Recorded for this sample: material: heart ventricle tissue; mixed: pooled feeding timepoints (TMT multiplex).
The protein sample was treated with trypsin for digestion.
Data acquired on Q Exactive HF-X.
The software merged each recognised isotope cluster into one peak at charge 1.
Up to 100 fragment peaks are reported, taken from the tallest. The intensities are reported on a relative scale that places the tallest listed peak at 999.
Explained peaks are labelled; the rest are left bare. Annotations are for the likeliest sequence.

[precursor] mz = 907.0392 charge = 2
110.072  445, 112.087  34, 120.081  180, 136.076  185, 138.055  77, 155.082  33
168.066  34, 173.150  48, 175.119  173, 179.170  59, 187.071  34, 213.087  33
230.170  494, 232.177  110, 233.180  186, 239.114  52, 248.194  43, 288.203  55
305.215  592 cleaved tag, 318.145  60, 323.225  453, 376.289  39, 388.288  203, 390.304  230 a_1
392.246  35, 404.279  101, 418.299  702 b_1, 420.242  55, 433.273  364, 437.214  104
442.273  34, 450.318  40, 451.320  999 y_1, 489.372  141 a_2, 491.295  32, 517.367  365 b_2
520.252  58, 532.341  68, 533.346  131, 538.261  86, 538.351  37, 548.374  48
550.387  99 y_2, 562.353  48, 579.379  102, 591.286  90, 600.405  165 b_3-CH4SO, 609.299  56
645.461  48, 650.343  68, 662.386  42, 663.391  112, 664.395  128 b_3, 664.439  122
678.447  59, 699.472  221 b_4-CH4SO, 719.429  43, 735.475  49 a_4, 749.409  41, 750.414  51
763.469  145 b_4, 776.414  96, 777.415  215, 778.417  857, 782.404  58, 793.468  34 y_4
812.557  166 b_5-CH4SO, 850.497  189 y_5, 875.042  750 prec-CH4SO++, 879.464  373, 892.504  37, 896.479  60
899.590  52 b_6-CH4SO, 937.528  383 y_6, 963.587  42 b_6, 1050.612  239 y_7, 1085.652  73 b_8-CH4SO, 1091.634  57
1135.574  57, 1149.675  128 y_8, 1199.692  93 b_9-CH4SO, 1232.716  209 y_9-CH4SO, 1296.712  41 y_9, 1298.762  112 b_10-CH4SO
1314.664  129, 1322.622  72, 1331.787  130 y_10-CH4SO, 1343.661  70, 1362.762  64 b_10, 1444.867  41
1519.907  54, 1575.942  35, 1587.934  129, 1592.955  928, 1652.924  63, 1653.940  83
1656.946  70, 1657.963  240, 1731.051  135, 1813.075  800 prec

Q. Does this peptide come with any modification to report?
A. Yes (a TMTpro tag on the N-terminus, oxidation on M3 and a TMTpro tag on K11).

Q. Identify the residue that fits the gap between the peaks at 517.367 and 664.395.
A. Spacing 147.028 -> methionine (M) with oxidation, residue mass 147.035.

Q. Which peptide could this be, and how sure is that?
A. [+304.2071]-LVM[+15.9949]VLSGENVK[+304.2071]
Conf.: secure, 99%

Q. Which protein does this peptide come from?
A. NADH dehydrogenase [ubiquinone] iron-sulfur protein 2, mitochondrial (NDUFS2, A0A9F2KV97), residues 92 to 102.

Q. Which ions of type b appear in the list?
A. b1, b2, b3, b4, b6 and b10.

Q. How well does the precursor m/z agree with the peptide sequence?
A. Against the calculated m/z of 907.0411, the error is -2.1 ppm.

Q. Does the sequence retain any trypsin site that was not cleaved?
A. No.